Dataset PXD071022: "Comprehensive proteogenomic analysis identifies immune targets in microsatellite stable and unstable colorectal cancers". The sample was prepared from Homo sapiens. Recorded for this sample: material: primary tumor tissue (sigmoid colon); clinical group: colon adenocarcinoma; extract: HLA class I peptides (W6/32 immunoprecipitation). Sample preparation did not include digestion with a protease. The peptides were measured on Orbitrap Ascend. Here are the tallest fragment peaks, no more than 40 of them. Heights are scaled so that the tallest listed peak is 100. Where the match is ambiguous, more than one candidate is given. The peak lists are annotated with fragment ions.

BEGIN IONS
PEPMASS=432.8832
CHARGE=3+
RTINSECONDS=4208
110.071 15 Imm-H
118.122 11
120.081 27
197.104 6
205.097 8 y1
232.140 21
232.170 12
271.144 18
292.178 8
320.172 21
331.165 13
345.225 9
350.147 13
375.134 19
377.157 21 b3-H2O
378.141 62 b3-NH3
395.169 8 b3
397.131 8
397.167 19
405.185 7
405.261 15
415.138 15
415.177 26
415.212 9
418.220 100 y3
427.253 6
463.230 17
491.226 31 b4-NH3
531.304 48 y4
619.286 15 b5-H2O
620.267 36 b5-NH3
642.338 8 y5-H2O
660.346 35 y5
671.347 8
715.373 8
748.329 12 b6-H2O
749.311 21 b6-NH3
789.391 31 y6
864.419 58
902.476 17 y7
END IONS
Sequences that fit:
* QEHLEELGRW [99%]
Modifications: none; Calculated mass: 1295.6258 Da; Explained intensity: 56%; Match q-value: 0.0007; Organism: Homo sapiens; Order taken from the database: Q1-H3, G8-R9